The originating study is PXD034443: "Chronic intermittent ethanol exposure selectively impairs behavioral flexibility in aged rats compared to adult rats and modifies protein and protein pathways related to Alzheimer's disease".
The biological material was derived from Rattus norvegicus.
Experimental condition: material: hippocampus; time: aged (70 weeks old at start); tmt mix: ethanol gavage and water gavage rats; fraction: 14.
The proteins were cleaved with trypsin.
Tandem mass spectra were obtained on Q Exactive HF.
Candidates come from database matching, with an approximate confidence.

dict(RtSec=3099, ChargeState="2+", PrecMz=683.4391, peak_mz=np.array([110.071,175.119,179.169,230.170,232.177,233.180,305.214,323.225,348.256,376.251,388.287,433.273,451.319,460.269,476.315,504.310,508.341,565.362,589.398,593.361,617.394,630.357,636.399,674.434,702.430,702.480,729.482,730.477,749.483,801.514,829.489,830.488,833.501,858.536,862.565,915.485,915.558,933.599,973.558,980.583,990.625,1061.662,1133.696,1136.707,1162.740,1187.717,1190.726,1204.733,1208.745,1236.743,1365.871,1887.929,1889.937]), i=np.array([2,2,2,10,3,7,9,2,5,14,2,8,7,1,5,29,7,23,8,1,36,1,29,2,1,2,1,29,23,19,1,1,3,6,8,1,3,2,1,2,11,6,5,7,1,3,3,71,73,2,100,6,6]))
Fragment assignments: cleaved tag = 305.214 | a1 = 348.256 | b1 = 376.251 | b2 = 433.273 | y1 = 451.319 | a3 = 476.315 | b3 = 504.310 | a4 = 589.398 | b4 = 617.394 | y3 = 636.399 | precursor-H2O++ = 674.434 | a5 = 702.480 | b5 = 730.477 | y4 = 749.483 | y5 = 862.565 | b7 = 915.558 | y6 = 933.599 | y7 = 990.625 | precursor = 1365.871
Assignment: [+304.2071]-AGAILGQK[+304.2071], 0.85 / [+304.2071]-AGAILQGK[+304.2071], 0.10
Two adjacent residues could be the other way round.
Modifications: a TMTpro tag on the N-terminus and a TMTpro tag on K8 | Monoisotopic mass: 1364.8637 Da | Species: Rattus norvegicus | Measured neutral mass: 1364.864 Da